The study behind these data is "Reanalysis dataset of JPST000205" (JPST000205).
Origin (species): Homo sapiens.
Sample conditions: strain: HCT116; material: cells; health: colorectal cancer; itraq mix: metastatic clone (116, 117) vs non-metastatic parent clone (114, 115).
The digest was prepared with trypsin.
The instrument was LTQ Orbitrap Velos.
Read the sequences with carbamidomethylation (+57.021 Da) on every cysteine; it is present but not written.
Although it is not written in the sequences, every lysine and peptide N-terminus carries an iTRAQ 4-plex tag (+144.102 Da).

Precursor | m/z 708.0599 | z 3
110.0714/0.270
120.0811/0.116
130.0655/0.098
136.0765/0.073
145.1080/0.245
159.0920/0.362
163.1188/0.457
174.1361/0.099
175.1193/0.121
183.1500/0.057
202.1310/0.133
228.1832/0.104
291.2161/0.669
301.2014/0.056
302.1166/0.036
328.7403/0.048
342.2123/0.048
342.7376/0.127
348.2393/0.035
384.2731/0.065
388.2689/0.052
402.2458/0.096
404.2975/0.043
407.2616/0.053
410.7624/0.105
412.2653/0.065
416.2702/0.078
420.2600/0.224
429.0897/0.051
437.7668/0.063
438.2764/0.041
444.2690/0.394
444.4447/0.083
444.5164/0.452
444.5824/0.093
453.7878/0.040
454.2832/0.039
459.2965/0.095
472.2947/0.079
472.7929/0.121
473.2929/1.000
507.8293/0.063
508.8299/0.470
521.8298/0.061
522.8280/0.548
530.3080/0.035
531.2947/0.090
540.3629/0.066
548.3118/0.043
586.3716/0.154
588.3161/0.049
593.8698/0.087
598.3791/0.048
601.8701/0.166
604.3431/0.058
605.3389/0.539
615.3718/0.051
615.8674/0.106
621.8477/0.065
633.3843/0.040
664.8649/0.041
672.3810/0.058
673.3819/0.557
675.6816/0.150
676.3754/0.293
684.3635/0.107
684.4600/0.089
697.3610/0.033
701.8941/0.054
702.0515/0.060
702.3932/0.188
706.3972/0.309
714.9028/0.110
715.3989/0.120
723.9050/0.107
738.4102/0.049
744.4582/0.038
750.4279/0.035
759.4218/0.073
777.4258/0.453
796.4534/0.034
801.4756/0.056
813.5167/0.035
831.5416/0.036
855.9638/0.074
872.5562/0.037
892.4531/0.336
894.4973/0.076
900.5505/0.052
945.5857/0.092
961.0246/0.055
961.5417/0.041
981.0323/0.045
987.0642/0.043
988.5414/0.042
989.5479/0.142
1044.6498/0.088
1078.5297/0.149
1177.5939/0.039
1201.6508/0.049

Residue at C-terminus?
Lysine (K)

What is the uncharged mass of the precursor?
(m/z − 1.00728) × 3 = 2121.158 Da.

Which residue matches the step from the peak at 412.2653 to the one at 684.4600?
A difference of 272.1947 is observed; it matches lysine (K) with an iTRAQ 4-plex tag, residue mass 272.1970.

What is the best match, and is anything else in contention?
GPIKFNVWDTAGQEK (99%)

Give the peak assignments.
m/z 473.2929: b6(2+)
m/z 291.2161: y1
m/z 673.3819: b9(2+)
m/z 522.8280: b7(2+)
m/z 605.3389: y4
m/z 777.4258: y6
m/z 159.0920: Imm-W
m/z 892.4531: y7
m/z 676.3754: y5
m/z 145.1080: whole tag
m/z 420.2600: y2
m/z 702.3932: parent-NH3(3+)
m/z 1078.5297: y8
m/z 202.1310: b1
m/z 342.7376: b4(2+)
m/z 715.3989: b10-NH3(2+)
m/z 120.0811: Imm-F
m/z 714.9028: b10-H2O(2+)
m/z 723.9050: b10(2+)
m/z 615.8674: b8(2+)
m/z 174.1361: a1
m/z 402.2458: y2-H2O
m/z 945.5857: b6
m/z 531.2947: y3-NH3
m/z 684.4600: b4
m/z 1044.6498: b7
m/z 416.2702: b5(2+)
m/z 855.9638: y12(2+)
m/z 759.4218: b11(2+)
m/z 412.2653: b3
m/z 384.2731: a3
m/z 702.0515: parent-H2O(3+)
m/z 961.0246: y14(2+)
m/z 407.2616: b5-H2O(2+)
m/z 588.3161: y4-NH3
m/z 548.3118: y3
m/z 664.8649: b9-NH3(2+)
m/z 633.3843: int KFNV
m/z 1177.5939: y9
m/z 744.4582: int PIKFN
m/z 831.5416: b5
m/z 302.1166: int WD
m/z 530.3080: y3-H2O
m/z 813.5167: b5-H2O
m/z 750.4279: b11-H2O(2+)

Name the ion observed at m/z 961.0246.
m/z: 961.0246 | Ion: y14(2+) | Description: the last 14 residues (PIKFNVWDTAGQEK), charge 2+

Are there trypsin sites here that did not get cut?
1 skipped, after K4.

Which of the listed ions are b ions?
b1, b3, b4, b5, b6, b7, b8, b9, b10 and b11.

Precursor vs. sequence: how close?
The m/z should be 708.0601 in theory, so the error is -0.3 ppm.